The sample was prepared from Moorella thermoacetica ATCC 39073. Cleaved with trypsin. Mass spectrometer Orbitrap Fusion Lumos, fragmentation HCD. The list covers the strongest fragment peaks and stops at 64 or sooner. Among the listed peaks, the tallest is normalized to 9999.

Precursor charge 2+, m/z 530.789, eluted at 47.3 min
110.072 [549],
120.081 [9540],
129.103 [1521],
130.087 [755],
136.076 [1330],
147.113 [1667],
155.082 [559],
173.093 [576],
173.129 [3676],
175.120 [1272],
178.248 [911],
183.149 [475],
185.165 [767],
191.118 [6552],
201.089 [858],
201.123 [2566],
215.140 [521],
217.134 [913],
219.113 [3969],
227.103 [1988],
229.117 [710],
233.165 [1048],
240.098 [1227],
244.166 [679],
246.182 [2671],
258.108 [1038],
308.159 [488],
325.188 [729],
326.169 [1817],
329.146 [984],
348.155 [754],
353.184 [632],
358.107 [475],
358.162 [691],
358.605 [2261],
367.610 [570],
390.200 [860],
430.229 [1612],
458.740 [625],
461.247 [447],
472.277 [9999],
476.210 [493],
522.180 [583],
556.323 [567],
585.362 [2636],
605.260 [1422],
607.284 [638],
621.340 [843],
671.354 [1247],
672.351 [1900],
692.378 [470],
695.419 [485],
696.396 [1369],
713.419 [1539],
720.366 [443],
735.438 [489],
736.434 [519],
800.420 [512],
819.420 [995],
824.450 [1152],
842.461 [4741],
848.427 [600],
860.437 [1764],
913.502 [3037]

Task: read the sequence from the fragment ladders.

The precursor, m/z 530.789 with charge state 2+, has neutral mass 1059.563 Da.

In the y series, reading runs from the C-terminus and begins at water plus a proton (19.018):
y1 147.113: +128.095 = K
y2 246.182: +99.069 = V
y4 472.277: +226.095 = possibly E + P
y5 585.362: +113.085 = L/I
y6 713.419: +128.057 = Q
y7 842.461: +129.042 = E
y8 913.502: +71.041 = A
Step from the last y ion to MH+: 147.07 = F

b ladder, read from the N-terminal end, beginning with a proton (1.007):
b2 219.113: +218.106 = possibly A + F
b3 348.155: +129.042 = E
b4 476.210: +128.055 = Q

The steps fix FAEQL{226.095}VK, where a mass stands for residues that they leave open. Leu and Ile weigh the same, so both are written L.

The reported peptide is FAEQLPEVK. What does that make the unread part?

226.095: PE, 226.095 by calculation
Calculated mass 1059.560 Da; observed 1059.563 Da.

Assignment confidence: 0.99
Explained peaks:
imm(F) 120.081
y1-H2O 129.103
y1-NH3 130.087
y1 147.113
int AE-CO 173.093
a2 191.118
int AE 201.089
int EV-CO 201.123
b2 219.113
int PE 227.103
int EV 229.117
int EQ-H2O 240.098
y2 246.182
int EQ 258.108
int PEV-H2O 308.159
int PEV 326.169
int AEQ 329.146
b3 348.155
y4 472.277
b4 476.210
y5 585.362
y6-NH3 696.396
y6 713.419
y7-H2O 824.450
y7 842.461
y8 913.502